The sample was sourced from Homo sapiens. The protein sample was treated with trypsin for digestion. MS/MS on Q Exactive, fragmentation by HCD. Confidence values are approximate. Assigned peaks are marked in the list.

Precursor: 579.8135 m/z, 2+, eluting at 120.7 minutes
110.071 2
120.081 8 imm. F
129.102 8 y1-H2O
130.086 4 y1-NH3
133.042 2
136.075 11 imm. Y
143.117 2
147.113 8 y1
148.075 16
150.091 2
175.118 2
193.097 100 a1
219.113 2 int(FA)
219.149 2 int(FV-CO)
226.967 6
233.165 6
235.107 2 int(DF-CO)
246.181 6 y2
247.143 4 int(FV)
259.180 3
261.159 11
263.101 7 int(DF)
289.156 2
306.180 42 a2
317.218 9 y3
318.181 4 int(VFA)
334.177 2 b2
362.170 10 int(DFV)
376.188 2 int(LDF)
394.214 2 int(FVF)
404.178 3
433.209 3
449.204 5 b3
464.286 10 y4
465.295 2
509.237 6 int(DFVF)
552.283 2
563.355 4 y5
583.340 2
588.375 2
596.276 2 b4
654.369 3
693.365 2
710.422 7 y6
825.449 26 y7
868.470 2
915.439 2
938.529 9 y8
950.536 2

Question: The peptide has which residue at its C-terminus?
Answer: K = lysine.

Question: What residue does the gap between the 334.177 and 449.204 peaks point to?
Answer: The spacing of 115.027 matches aspartate (D), whose residue mass is 115.027.

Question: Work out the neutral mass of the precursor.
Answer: It comes to 1157.612 Da, via (m/z − 1.00728) × 2.

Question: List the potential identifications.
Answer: (cam)-YLDFVFAVK
Confidence in the match: 90%
Other possibilities: none

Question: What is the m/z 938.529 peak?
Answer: For m/z 938.529, the assignment is y8: the last 8 residues (LDFVFAVK), charge 1+.

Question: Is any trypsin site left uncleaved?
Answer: None.

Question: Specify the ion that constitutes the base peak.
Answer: Peak m/z 193.097 -> a1: the first residue (Y), charge 1+, minus CO.